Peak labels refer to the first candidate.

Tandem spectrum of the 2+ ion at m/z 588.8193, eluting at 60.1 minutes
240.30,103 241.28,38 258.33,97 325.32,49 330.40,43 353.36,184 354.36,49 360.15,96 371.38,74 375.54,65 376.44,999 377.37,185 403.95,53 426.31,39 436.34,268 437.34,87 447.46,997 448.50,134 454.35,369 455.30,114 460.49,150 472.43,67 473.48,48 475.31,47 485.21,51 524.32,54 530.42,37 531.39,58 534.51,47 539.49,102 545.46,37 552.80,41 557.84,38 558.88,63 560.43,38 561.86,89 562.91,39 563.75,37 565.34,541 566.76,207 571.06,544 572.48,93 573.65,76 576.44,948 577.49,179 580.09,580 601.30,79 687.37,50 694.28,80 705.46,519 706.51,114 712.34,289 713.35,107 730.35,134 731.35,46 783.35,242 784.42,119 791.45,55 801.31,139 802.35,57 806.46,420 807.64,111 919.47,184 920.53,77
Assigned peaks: 376.44 y1; 447.46 y2; 576.44 y3; 705.46 y4; 806.46 y5; 403.95 y5^2+; 919.47 y6; 460.49 y6^2+; 524.32 y7^2+; 258.33 b2; 371.38 b3; 472.43 b4; 601.30 b5; 730.35 b6; 801.31 b7; 687.37 y4-H2O; 240.30 b2-H2O; 454.35 b4-H2O; 712.34 b6-H2O; 783.35 b7-H2O; 353.36 b3-H2O or y4^2+; 580.09 p-H2O^2+; 377.37 y1 M+1; 448.50 y2 M+1; 455.30 b4-H2O M+1; 577.49 y3 M+1; 706.51 y4 M+1; 731.35 b6 M+1; 802.35 b7 M+1; 807.64 y5 M+1; 920.53 y6 M+1
Leading candidate: EQLTEEAK(tmt)
Confidence in the match: 0.99
Alternatives: nothing close
Formula: C47[13C]4H86N11[15N]O19
Matched intensity: 70%
Backbone bonds with an ion: 7 of 7
Protein match: DnaJ homolog subfamily B member 11 (Dnajb11, Q99KV1)
Residues: 329-336
Protein's organism: Mus musculus
Residues whose order the peaks leave open: none

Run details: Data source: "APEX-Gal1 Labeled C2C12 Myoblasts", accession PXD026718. The sample derives from Mus musculus. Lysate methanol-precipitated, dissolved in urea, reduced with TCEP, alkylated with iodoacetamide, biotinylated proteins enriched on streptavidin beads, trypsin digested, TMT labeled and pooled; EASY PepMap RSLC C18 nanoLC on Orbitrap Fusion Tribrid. Experimental condition: strain: C2C12; material: myoblast cells; treatment: APEX-galectin-1 proximity labeling; extract: streptavidin enrichment of biotinylated proteins. The protein sample was treated with trypsin for digestion. Which instrument and fragmentation? Orbitrap Fusion and CID. Expect fragment mass errors of up to 0.5 m/z.